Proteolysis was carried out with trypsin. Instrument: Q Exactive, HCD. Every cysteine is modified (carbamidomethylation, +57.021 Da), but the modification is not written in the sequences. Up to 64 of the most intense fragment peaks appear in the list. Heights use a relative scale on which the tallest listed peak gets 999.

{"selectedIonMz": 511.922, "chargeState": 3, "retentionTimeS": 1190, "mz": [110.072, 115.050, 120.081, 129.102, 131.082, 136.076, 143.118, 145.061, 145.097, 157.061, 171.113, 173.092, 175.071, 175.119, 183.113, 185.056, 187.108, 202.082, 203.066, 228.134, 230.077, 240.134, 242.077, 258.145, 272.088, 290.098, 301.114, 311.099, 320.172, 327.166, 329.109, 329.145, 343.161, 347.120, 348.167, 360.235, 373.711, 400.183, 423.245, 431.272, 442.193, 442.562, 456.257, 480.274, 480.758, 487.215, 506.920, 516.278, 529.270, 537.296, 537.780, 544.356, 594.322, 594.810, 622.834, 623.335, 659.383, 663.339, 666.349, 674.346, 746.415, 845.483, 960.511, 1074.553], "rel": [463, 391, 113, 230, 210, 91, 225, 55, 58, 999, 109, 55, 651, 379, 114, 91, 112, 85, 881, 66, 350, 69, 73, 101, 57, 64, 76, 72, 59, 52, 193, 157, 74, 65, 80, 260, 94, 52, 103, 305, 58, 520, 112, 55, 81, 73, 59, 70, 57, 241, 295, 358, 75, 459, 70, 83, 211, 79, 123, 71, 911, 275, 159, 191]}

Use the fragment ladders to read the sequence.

The precursor at m/z 511.922 with charge 3+ has a neutral mass of 1532.744 Da.

y series (read from the C-terminus; start 19.018, water plus a proton):
y1 175.119: +156.101 = R
y3 360.235: +185.116 = a mass that would fit G + K
y4 431.272: +71.037 = A
y5 544.356: +113.084 = L/I
y6 659.383: +115.027 = D
y7 746.415: +87.032 = S
y8 845.483: +99.068 = V
y9 960.511: +115.028 = D
y10 1074.553: +114.042 = N
Subtracting the last y ion from MH+: 459.20 = residues not identified by this step

Reading the b ions from the N-terminus, with a proton (1.007) as the start:
b2 203.066: +202.059 = a mass that would fit A + M, or D + S
b3 290.098: +87.032 = S
b4 347.120: +57.022 = G

From b 347.120, y 1074.553 and the neutral mass: 113.09 = L/I

These singly charged ions give only part of the sequence: <202.059>SGLNDVSDLA<185.116>R. L is written for L/I.

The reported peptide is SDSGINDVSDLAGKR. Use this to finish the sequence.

Gap 202.059 -> SD (202.059)
Gap 185.116 -> GK (185.116)
Calculated mass 1532.743 Da; observed 1532.744 Da.

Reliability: 0.99
Annotated peaks:
143.118  internal GI-CO
145.061  internal SG
171.113  internal GI
175.071  a2
175.119  y1
185.056  b2-H2O
187.108  internal VS
202.082  internal ND-CO
203.066  b2
228.134  internal IN
230.077  internal ND
240.134  internal SGI-H2O
258.145  internal SGI
272.088  b3-H2O
290.098  b3
329.109  b4-H2O
329.145  internal NDV
343.161  internal IND
347.120  b4
360.235  y3
373.711  y7 2+
400.183  internal GIND
423.245  y8 2+
431.272  y4
442.193  b5-H2O
480.758  y9 2+
529.270  y10-NH3 2+
537.780  y10 2+
544.356  y5
594.322  y11 2+
622.834  y12 2+
623.335  y12 2+ iso1
659.383  y6
666.349  y13 2+
746.415  y7
845.483  y8
960.511  y9
1074.553  y10